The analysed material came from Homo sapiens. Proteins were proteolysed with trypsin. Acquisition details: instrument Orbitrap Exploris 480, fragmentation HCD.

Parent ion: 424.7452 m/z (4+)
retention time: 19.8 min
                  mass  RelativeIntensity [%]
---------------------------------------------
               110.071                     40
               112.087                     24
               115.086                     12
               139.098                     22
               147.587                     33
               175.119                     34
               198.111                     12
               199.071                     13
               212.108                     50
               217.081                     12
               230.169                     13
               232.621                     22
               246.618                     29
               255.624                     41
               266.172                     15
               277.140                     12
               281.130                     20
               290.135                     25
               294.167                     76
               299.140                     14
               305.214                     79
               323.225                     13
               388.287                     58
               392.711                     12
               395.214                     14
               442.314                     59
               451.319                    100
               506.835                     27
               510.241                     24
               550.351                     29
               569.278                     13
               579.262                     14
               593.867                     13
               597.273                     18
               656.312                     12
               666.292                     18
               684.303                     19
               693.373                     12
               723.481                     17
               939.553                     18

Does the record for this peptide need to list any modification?
Yes. Modification list: a TMTpro tag on K8 and a TMTpro tag on K9.

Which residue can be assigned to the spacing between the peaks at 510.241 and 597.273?
The interval measures 87.032 and matches serine (S), residue mass 87.032.

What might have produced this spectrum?
RHESSSEK(tmtpro)K(tmtpro)
Assignment confidence: 99%

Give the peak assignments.
451.319 (y1), 442.314 (y2++), 506.835 (y3++), 550.351 (y4++), 593.867 (y5++), 294.167 (b2), 147.587 (b2++), 212.108 (b3++), 510.241 (b4), 255.624 (b4++), 597.273 (b5), 299.140 (b5++), 684.303 (b6), 277.140 (b2-NH3), 246.618 (b4-H2O++), 579.262 (b5-H2O), 290.135 (b5-H2O++), 666.292 (b6-H2O), 266.172 (a2), 395.214 (a3), 569.278 (a5), 656.312 (a6), 199.071 (int. ES-H2O), 217.081 (int. ES), 110.071 (Imm-H), 112.087 (Imm-R-NH3), 305.214 (whole tag)

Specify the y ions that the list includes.
y1, y2, y3, y4 and y5.

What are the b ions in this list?
b2, b3, b4, b5 and b6.

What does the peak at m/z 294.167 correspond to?
m/z 294.167 is due to b2, that is, the first 2 residues (RH), charge 1+.